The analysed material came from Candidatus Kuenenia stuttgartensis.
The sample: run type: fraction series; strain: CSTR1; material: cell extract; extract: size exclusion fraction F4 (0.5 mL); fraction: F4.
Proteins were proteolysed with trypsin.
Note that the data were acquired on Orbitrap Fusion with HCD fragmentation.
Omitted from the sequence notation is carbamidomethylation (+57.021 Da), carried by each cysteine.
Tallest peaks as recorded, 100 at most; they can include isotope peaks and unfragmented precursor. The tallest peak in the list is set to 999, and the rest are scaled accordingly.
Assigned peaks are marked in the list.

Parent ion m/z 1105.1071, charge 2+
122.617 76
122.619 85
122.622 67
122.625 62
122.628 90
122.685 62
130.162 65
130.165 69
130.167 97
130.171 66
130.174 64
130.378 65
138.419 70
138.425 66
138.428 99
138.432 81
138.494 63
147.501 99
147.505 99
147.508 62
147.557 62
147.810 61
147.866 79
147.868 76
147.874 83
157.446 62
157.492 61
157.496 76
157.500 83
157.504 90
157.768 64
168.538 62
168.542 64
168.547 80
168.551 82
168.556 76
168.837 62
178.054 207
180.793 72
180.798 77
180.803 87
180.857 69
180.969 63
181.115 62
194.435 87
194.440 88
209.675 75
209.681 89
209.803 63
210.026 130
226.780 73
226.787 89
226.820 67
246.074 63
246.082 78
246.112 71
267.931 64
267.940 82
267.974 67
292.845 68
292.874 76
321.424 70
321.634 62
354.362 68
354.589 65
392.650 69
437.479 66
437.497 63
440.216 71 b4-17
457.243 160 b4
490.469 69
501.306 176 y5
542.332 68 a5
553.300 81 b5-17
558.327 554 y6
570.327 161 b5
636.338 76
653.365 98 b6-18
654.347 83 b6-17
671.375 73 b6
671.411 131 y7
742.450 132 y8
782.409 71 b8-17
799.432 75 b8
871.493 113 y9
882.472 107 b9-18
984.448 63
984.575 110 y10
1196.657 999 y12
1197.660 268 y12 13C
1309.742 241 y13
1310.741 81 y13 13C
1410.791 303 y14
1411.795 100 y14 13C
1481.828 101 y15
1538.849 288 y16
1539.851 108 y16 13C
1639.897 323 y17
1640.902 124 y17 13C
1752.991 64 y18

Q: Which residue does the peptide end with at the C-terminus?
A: K = lysine.

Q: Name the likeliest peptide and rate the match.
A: LTQNLTGATLPDIEAIGPASVK
Chance of being right: 99%

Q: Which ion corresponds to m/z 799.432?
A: m/z 799.432 = b8; the first 8 residues (LTQNLTGA), charge 1+.

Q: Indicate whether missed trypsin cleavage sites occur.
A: No.